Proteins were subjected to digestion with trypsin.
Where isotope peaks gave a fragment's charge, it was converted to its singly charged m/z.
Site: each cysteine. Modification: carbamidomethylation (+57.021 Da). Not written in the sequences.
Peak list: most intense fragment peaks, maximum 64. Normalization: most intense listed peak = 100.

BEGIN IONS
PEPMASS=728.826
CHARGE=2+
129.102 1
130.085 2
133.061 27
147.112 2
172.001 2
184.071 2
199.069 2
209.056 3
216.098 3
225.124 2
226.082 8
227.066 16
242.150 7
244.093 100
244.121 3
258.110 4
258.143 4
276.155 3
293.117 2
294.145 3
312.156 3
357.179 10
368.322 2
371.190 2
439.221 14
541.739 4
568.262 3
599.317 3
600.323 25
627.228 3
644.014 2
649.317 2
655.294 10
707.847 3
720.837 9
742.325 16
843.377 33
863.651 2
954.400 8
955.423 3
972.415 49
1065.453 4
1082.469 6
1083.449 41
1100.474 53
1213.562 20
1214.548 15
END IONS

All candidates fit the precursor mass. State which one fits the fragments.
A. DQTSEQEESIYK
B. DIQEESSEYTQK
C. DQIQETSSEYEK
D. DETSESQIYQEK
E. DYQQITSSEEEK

C.

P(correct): 0.99
Annotated peaks:
ion	m/z
y1	147.112
y2	276.155
y3	439.221
y4	568.262
y5	655.294
y6	742.325
y7	843.377
y8	972.415
y9	1100.474
y10	1213.562
b2	244.093
b3	357.179
y1-H2O	129.102
y1-NH3	130.085
y2-H2O	258.143
y8-H2O	954.400
y9-H2O	1082.469
y9-NH3	1083.449
y9-H2O^2	541.739
b2-H2O	226.082
b2-NH3	227.066
a2	216.098
internal QI	242.150
internal QE	258.110
internal IQE	371.190